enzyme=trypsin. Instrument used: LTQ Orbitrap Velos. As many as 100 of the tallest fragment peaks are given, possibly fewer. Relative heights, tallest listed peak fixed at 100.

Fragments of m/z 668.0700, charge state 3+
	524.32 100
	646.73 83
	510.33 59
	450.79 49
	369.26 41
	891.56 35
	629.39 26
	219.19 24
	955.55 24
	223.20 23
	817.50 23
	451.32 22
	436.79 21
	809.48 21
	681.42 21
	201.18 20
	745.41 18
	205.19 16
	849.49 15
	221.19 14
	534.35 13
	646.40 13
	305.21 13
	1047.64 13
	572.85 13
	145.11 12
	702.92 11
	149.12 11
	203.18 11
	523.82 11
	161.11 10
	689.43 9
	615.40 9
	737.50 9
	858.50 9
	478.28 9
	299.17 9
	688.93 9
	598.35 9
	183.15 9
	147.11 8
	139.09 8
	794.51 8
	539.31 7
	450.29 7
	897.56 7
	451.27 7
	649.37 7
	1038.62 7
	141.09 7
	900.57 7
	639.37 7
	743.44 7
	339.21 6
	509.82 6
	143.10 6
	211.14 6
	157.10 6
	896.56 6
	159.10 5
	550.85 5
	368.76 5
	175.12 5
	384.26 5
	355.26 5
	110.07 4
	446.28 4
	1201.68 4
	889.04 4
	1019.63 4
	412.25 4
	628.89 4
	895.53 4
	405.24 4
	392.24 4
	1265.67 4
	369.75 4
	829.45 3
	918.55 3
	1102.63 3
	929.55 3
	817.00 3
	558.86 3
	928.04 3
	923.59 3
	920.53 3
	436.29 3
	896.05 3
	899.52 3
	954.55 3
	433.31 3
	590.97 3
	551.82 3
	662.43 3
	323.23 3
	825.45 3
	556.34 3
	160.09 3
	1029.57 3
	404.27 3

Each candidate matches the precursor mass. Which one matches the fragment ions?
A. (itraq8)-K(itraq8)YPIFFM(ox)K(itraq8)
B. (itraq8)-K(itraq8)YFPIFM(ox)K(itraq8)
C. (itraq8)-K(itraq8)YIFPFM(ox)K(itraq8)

Option B. Matched b and y ions: 12 for A, 17 for B and 12 for C.

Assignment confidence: 0.99
Interpreted peaks:
524.32,b_3++
646.73,precursor-CH4SO+++
450.79,b_2++
369.26,b_1++
891.56,y_5-CH4SO
629.39,b_5++
955.55,y_5
681.42,y_3-CH4SO
745.41,y_3
534.35,y_2-CH4SO
305.21,whole tag
1047.64,b_3
572.85,b_4++
702.92,b_6++
737.50,b_1
858.50,y_4
478.28,y_5++
598.35,y_2
794.51,y_4-CH4SO
1038.62,y_6-CH4SO
900.57,b_2
446.28,y_5-CH4SO++
1201.68,y_7-CH4SO
1019.63,a_3
1265.67,y_7
1102.63,y_6
433.31,y_1-H2O
551.82,y_6++